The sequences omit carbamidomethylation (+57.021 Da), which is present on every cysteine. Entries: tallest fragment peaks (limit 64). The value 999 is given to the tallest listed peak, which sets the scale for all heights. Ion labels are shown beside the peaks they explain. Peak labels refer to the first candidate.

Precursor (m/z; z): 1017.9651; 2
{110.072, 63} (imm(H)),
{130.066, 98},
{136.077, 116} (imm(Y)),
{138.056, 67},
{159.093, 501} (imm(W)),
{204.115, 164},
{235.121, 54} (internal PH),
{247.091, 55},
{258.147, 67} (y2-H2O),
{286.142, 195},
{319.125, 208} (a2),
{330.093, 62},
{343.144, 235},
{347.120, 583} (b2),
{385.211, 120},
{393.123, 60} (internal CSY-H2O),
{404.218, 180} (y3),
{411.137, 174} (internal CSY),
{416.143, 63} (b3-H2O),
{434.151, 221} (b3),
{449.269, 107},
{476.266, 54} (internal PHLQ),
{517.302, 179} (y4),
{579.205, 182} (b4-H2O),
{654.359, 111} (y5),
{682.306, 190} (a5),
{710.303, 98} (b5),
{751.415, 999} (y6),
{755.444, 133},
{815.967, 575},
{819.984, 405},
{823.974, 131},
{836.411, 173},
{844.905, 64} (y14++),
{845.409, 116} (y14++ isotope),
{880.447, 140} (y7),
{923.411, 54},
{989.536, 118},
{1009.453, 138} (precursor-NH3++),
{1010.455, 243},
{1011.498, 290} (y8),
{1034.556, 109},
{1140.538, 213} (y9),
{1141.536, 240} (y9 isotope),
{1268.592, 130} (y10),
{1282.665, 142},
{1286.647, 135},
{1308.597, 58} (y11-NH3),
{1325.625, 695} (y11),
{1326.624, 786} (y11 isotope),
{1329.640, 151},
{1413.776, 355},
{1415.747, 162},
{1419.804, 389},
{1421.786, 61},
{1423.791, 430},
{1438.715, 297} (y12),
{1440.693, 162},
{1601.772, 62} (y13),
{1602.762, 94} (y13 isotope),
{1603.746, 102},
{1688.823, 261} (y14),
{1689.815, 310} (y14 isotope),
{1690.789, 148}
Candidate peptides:
1) WCSYLGQEMEPHLQEK (prob. 0.99)
Modifications: only the fixed ones
Theoretical neutral mass: 2033.8975 Da
Mass error: +8.9 ppm
Matched intensity: 60%
Protein match: Ubiquitin carboxyl-terminal hydrolase 25 (USP25, Q9UHP3)
Location: 989-1004
Organism: Homo sapiens
Precursor neutral mass: 2033.916 Da
Stretches of unproven order: W1-C2, Q14-K16

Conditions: Source species: Homo sapiens. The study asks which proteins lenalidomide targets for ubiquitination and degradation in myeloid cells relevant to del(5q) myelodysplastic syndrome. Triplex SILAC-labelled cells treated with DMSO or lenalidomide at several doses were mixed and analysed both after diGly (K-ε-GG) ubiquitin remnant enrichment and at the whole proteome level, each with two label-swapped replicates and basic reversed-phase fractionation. For digestion, trypsin was used. Ion dissociation was performed by HCD.